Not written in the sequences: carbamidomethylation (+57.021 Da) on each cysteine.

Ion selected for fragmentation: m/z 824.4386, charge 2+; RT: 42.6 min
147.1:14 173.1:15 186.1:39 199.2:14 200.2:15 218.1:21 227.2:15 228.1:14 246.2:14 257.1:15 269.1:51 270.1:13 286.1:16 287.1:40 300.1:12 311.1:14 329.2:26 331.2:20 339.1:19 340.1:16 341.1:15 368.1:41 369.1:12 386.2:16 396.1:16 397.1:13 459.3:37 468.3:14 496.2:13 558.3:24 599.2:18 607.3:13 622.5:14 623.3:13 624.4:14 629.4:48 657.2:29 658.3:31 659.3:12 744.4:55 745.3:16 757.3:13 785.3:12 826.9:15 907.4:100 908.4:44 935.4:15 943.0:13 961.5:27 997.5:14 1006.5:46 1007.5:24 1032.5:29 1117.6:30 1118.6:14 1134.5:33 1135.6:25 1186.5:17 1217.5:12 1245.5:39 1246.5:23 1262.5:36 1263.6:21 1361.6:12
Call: GQTVQQVYN(deam)AVGALAK - confident, 99%
Precursor error: -0.1 ppm
Backbone bonds with an ion: 13 of 15
Labelled peaks: 147.1 is y1 | 218.1 is y2 | 331.2 is y3 | 459.3 is y5 | 558.3 is y6 | 629.4 is y7 | 744.4 is y8 | 907.4 is y9 | 1006.5 is y10 | 1134.5 is y11 | 1262.5 is y12 | 1361.6 is y13 | 186.1 is b2 | 287.1 is b3 | 386.2 is b4 | 200.2 is y2-18 | 1117.6 is y11-17 | 269.1 is b3-18 | 368.1 is b4-18 | 496.2 is b5-18 | 624.4 is b6-18 | 745.3 is y8+i | 908.4 is y9+i | 1007.5 is y10+i | 1118.6 is y11-17+i | 1135.6 is y11+i | 1263.6 is y12+i

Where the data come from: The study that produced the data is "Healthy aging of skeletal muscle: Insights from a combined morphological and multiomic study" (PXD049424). Organism: Homo sapiens. Recorded for this sample: material: skeletal muscle biopsy; clinical group: healthy (no neuromuscular disorder); extract: whole tissue protein lysate, tryptic digest. Proteins were proteolysed with trypsin. Mass spectrometer Orbitrap Fusion Lumos, fragmentation HCD. Fragment tolerance: 0.5 m/z.